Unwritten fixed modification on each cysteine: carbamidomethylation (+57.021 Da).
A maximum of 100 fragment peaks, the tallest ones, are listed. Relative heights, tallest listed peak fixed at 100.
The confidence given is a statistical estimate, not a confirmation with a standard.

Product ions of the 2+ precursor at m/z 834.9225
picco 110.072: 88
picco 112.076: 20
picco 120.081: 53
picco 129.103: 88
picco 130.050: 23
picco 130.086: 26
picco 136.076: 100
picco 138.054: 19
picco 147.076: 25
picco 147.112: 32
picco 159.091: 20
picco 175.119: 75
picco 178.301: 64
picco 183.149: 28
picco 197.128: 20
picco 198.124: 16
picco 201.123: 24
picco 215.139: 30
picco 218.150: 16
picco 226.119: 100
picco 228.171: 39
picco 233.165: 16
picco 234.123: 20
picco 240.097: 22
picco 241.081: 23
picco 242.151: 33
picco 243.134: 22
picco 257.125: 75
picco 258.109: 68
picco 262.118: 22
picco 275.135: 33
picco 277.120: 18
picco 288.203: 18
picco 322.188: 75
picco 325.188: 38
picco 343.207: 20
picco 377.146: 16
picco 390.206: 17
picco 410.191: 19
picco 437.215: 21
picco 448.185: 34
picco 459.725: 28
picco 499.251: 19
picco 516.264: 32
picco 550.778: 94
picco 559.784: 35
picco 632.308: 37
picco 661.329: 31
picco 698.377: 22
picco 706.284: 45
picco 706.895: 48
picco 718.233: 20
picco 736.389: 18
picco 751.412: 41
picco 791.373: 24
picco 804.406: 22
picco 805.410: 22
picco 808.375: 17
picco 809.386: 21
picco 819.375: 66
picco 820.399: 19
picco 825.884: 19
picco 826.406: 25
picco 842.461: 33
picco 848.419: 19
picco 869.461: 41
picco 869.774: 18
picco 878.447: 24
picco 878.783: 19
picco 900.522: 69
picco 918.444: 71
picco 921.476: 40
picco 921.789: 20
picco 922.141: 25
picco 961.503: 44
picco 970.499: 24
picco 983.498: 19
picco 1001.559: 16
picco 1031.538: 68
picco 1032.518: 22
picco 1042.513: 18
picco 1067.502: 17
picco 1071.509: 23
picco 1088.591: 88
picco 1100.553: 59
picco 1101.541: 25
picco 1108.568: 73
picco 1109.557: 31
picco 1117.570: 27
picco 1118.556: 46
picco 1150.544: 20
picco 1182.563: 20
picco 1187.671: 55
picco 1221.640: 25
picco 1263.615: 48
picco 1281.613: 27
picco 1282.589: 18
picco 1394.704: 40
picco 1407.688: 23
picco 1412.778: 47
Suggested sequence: TTNHHDIVLSYLQQ
Match probability: 99%
PTMs: none | Chemical formula: C73H113N21O24 | Precursor mass error: +2.2 ppm | Matched intensity: 33% | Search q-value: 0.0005
Annotated peaks: 110.072 [imm. H], 130.050 [y1-17], 136.076 [imm. Y], 147.076 [y1], 257.125 [y2-18], 258.109 [y2-17], 275.135 [y2], 410.191 [b7^2], 459.725 [b8^2], 516.264 [b9^2], 550.778 [b10-18^2], 559.784 [b10^2], 632.308 [b11-18^2], 706.284 [b6], 819.375 [b7], 826.406 [prec-17^2], 918.444 [b8], 1031.538 [b9], 1100.553 [b10-18], 1101.541 [b10-17], 1118.556 [b10], 1263.615 [b11-18], 1281.613 [b11], 1394.704 [b12]

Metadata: The protease here was trypsin. The fragmentation method was HCD, and the measurements were made on Orbitrap Fusion Lumos.